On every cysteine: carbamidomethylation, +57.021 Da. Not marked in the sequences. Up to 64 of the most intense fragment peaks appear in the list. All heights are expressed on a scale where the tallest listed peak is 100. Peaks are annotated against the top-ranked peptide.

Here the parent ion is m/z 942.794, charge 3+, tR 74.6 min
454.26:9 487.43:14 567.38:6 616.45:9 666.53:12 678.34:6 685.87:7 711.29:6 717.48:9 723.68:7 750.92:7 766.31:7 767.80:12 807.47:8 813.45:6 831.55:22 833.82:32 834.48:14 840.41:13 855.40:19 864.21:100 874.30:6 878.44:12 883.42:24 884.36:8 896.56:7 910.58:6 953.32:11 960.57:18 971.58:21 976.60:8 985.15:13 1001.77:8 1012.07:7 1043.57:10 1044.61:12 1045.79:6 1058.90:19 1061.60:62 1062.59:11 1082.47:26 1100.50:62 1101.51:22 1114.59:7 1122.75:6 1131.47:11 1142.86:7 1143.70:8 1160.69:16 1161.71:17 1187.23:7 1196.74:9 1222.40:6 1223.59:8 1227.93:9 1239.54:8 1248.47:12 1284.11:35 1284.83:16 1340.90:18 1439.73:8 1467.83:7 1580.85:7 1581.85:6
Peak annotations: -
Possible identities: unknown
Precursor neutral mass: 2825.360 Da

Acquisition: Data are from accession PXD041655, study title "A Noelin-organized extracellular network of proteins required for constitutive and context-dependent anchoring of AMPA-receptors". Species in the dataset: Mus musculus and Rattus norvegicus. Sample conditions: method: Orbitrap Elite, nanoLC-MS/MS, CID top-10, positive; genotype: wild type; treatment: affinity purification with anti-GluA1-4 antibody mix. The sample was digested using trypsin. The experiment used CID for fragmentation. The fragment scans are low resolution (about ±0.5 m/z).